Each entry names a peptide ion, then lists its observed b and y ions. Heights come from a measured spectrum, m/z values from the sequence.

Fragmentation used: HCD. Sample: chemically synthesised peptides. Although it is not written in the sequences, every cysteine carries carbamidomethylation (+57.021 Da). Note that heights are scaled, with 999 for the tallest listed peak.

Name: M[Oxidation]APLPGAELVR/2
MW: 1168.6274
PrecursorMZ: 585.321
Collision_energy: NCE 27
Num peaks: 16
175.1190 20 y1
219.0798 420 b2
316.1326 90 b3
371.2163 430 y7²⁺
387.2714 20 y3
427.7584 30 y8²⁺
429.2166 160 b4
476.2847 340 y9²⁺
511.8033 20 y10²⁺
516.3140 10 y4
587.3511 10 y5
644.3726 40 y6
741.4254 999 y7
854.5094 50 y8
951.5622 799 y9
1022.5993 30 y10

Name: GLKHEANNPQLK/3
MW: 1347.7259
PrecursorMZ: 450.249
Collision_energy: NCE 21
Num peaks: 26
147.1128 150 y1
171.1128 80 b2
243.1577 130 y4²⁺
260.1969 80 y2
283.1583 150 b5²⁺
300.1792 40 y5²⁺
318.6768 370 b6²⁺
357.2007 40 y6²⁺
375.6983 190 b7²⁺
388.2554 20 y3
432.7198 360 b8²⁺
436.2667 50 b4
457.2405 20 y8²⁺
481.2462 20 b9²⁺
485.3082 999 y4
525.7700 130 y9²⁺
545.2755 260 b10²⁺
565.3093 50 b5
589.8174 539 y10²⁺
599.3511 260 y5
601.8174 230 b11²⁺
636.3464 40 b6
713.3940 310 y6
750.3893 90 b7
784.4312 70 y7
864.4323 40 b8

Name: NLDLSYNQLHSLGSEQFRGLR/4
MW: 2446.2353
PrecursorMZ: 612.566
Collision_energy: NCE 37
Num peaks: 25
175.1190 310 y1
228.1343 380 b2
343.1612 170 b3
345.2245 70 y3
388.7299 60 y6²⁺
462.9128 90 y12³⁺
496.7672 50 y8²⁺
525.2780 190 y9²⁺
581.3079 70 y15³⁺
581.8200 170 y10²⁺
625.3360 869 y11²⁺
635.6624 70 y16³⁺
664.6730 120 y17³⁺
693.8655 999 y12²⁺
702.3677 30 y18³⁺
750.4075 549 y13²⁺
776.4526 50 y6
814.4368 310 y14²⁺
871.4583 420 y15²⁺
905.4952 30 y7
952.9899 170 y16²⁺
992.5272 30 y8
996.5059 230 y17²⁺
1049.5487 60 y9
1249.6648 30 y11

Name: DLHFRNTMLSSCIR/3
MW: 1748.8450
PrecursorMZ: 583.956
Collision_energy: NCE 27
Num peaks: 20
175.1190 48 y1
229.1183 24 b2
366.1772 166 b3
368.1945 24 y6²⁺
392.1985 24 b6²⁺
433.7148 95 y7²⁺
442.7223 404 b7²⁺
448.2337 48 y3
508.2426 999 b8²⁺
535.2657 166 y4
564.7845 190 b9²⁺
608.3006 48 b10²⁺
619.3106 143 y10²⁺
622.2977 619 y5
692.8448 690 y11²⁺
735.3818 428 y6
761.3743 404 y12²⁺
866.4222 71 y7
884.4373 48 b7
1015.4778 71 b8

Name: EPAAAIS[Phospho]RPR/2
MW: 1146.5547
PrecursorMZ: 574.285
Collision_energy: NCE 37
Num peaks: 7
175.1190 999 y1
227.1026 100 b2
272.1717 769 y2
298.1397 100 b3
369.1768 110 b4
428.2728 120 y3
595.2712 140 y4

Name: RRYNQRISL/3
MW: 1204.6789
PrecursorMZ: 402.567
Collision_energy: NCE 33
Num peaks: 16
132.1019 999 y1
157.1084 478 b2²⁺
219.1339 999 y2
238.6400 87 b3²⁺
295.6615 391 b4²⁺
359.6908 651 b5²⁺
437.7414 304 b6²⁺
476.2728 217 b3
488.3191 304 y4
494.2834 304 b7²⁺
525.2961 130 y8²⁺
590.3157 87 b4
616.3777 347 y5
718.3743 217 b5
730.4206 261 y6
893.4839 217 y7